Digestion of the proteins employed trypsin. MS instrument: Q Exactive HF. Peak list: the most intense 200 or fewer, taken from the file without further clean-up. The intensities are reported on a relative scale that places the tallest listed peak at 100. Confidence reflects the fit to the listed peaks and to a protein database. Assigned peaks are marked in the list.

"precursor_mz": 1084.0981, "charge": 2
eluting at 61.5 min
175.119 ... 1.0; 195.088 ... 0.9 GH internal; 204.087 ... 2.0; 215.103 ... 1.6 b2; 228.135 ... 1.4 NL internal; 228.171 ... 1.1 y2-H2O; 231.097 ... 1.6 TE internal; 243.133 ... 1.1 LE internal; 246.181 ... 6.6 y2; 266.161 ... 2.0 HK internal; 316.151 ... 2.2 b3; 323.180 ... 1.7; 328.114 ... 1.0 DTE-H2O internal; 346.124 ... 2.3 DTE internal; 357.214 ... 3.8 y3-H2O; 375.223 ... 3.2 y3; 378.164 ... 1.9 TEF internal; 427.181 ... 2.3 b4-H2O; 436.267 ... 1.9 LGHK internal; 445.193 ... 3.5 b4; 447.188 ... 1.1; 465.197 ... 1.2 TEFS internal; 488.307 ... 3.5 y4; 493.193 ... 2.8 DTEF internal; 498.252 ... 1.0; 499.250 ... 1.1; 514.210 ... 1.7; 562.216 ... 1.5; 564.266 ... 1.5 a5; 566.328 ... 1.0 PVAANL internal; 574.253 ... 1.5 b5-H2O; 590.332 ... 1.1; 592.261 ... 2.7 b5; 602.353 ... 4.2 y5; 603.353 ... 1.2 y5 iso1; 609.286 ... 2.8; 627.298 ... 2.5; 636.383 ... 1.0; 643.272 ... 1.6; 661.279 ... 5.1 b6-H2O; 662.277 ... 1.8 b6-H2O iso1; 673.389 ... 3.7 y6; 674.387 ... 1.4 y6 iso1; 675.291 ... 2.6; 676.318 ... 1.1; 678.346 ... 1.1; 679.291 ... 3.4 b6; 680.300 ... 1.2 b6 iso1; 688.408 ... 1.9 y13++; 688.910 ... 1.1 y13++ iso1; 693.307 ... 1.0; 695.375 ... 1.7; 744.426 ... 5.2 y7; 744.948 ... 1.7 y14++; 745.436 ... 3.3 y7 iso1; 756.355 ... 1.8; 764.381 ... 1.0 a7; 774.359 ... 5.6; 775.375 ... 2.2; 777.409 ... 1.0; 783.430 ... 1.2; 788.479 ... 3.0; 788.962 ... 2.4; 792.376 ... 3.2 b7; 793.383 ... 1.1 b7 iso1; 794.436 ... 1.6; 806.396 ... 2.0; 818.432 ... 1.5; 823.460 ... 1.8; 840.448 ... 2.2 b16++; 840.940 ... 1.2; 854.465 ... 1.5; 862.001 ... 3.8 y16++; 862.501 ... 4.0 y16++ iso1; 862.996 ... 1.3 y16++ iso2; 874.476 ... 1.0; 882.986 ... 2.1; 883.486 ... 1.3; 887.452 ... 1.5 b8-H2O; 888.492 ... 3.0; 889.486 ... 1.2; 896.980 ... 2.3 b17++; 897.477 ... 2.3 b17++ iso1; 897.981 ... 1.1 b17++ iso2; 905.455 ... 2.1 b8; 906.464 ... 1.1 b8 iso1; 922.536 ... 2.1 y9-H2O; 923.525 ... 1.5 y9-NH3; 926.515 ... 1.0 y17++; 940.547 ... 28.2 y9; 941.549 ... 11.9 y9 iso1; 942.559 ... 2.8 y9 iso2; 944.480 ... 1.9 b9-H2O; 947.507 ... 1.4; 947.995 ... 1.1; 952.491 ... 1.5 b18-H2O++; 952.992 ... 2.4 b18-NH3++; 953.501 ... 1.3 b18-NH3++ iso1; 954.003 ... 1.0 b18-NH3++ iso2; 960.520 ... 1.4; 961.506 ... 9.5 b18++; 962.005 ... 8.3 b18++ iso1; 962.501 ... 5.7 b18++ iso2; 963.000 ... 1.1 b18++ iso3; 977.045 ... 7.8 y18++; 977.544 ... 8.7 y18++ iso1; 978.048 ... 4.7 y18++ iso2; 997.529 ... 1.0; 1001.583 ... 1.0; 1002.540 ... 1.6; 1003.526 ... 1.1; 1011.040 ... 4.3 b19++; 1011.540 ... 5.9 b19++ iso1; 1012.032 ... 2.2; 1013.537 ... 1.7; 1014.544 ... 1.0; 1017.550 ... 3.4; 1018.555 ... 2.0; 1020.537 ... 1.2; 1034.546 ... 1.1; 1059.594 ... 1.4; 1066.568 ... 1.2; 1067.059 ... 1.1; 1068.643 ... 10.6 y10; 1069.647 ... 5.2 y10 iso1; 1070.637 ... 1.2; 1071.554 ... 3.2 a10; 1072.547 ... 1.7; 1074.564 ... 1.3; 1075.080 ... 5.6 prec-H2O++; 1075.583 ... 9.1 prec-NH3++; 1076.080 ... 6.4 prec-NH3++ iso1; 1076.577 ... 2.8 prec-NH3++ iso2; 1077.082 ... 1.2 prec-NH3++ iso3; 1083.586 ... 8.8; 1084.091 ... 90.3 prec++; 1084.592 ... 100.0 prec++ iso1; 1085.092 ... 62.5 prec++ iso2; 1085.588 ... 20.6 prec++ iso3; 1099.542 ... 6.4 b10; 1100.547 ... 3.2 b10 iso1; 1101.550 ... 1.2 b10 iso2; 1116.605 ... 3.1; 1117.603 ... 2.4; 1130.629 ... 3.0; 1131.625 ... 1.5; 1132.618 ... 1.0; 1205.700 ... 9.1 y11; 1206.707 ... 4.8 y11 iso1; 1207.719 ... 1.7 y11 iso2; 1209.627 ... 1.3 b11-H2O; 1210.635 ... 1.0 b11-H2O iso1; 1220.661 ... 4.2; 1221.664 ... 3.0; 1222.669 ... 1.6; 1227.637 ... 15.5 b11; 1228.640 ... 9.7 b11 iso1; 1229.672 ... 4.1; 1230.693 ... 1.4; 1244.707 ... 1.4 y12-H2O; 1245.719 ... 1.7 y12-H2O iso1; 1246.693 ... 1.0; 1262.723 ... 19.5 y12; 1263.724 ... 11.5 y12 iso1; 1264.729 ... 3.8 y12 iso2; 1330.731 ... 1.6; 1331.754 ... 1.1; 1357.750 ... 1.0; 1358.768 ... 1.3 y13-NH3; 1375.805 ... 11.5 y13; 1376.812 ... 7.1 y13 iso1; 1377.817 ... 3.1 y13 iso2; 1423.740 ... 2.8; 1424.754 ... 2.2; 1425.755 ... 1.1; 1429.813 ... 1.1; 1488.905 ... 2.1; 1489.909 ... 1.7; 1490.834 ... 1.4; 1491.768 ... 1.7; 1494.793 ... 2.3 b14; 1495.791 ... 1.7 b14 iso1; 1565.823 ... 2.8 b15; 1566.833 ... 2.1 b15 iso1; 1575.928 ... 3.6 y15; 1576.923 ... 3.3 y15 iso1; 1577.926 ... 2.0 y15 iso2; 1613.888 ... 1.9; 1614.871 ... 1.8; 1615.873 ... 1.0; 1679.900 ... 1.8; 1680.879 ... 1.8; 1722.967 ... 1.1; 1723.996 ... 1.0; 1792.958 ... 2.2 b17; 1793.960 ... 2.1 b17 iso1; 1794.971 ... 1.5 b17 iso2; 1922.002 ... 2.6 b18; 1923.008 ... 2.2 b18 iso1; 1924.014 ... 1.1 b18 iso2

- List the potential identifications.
  - VDTEFSILGHKPVAANLEVK (90%)

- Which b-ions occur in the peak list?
  b2, b3, b4, b5, b6, b7, b8, b10, b11, b14, b15, b16, b17, b18 and b19.

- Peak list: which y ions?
  y2, y3, y4, y5, y6, y7, y9, y10, y11, y12, y13, y14, y15, y16, y17 and y18.